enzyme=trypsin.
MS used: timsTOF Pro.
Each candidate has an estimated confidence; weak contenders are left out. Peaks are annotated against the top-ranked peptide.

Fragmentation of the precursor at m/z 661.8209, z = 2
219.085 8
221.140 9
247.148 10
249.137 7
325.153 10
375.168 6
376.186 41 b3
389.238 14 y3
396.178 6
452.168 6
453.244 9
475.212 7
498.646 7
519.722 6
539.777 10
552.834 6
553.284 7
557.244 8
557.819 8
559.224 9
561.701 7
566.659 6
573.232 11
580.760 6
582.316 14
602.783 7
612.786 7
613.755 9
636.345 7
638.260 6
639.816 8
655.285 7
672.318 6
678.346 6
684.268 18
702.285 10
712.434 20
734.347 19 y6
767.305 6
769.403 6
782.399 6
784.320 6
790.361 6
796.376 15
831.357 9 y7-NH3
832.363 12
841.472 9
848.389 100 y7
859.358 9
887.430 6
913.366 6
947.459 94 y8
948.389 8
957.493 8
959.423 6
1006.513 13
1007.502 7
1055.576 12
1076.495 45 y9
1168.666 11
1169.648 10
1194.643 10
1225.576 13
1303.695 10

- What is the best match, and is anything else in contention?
  VFEVNAC(+57.02)NLEK [0.99]

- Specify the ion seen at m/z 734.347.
  m/z 734.347 represents y6, namely the last 6 residues (ACNLEK), charge 1+.

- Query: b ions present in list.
  b3.